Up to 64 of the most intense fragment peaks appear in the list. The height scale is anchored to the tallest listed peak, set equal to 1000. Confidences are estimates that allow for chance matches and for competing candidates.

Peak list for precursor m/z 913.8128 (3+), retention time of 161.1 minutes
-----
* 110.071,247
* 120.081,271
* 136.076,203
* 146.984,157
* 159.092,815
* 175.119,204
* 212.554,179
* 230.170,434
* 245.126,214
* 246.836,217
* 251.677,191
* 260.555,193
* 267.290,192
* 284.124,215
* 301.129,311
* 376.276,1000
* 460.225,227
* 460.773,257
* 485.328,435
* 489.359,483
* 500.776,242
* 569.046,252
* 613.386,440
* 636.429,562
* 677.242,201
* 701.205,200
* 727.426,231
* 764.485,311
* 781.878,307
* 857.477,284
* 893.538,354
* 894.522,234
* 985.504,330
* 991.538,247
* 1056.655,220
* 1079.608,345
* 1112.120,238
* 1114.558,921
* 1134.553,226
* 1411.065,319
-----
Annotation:
376.276 y1 +K[+229.1629]
489.359 y2 +L
636.429 y3 +F
764.485 y4 +Q
893.538 y5 +E
1079.608 y6 +W
485.328 b3 +[+229.1629]-AIA
613.386 b4 +Q
727.426 b6 +GG
985.504 b8 +EE
1114.558 b9 +E
301.129 internal WN
120.081 F immonium
159.092 W immonium
230.170 whole tag
Rank 1: [+229.1629]-AIAQGGEEEWNFVWEQFLK[+229.1629]
ID confidence: confident, 99%
Modified residues: a TMT 6/10/11-plex tag on the N-terminus and a TMT 6/10/11-plex tag on K19; Molecular formula: C123[13C]8H189N27[15N]2O35; Theoretical neutral mass: 2738.4110 Da; Precursor mass error: +2.0 ppm; Neutral mass: 2738.417 Da

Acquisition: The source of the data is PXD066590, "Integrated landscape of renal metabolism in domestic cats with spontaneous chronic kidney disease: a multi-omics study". Sample source (organism): Felis catus. Recorded for this sample: material: kidney medulla. Enzymatic digestion was performed using trypsin. Acquisition was done on Orbitrap Fusion Lumos.